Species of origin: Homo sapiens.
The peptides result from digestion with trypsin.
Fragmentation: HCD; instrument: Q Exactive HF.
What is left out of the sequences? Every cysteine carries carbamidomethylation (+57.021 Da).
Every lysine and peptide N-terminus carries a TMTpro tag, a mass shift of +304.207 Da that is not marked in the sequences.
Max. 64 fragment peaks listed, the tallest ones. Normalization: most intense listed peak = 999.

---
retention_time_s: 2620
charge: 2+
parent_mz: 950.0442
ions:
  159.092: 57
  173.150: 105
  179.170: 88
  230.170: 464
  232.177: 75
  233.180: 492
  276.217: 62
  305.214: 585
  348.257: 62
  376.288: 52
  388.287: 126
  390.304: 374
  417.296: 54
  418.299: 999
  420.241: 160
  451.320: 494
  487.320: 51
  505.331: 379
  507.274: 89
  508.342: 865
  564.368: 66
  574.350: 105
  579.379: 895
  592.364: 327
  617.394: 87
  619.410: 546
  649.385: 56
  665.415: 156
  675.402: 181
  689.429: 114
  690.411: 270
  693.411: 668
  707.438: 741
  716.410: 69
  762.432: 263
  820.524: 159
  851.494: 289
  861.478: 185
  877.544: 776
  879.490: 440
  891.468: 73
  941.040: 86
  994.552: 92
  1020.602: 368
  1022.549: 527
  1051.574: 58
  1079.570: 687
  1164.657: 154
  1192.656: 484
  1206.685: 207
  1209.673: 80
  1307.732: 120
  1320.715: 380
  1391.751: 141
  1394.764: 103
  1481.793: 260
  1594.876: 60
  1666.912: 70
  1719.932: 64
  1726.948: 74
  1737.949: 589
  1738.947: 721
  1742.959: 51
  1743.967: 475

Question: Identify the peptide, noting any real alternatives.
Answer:
- LSSTWE[Methyl]GIQAGK	0.90

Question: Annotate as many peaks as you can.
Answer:
418.299: b1
579.379: y3
508.342: y2
877.544: y6
707.438: y4
1079.570: b7
693.411: b4
305.214: whole tag
1022.549: b6
451.320: y1
1192.656: b8
879.490: b5
1320.715: b9
505.331: b2
390.304: a1
1020.602: y7
592.364: b3
851.494: a5
690.411: y4-NH3
1481.793: y11
1206.685: y8
861.478: b5-H2O
675.402: b4-H2O
820.524: y5
665.415: a4
1164.657: a8
1391.751: b10
1307.732: y9
689.429: y4-H2O
574.350: b3-H2O
1394.764: y10
994.552: a6
941.040: parent-H2O^2
564.368: a3
1051.574: a7
159.092: immonium W
487.320: b2-H2O

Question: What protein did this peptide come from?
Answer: Transaldolase (TALDO1, P37837), residues 143 to 154.

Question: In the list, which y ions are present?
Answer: y1, y2, y3, y4, y5, y6, y7, y8, y9, y10 and y11.

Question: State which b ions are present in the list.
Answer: b1, b2, b3, b4, b5, b6, b7, b8, b9 and b10.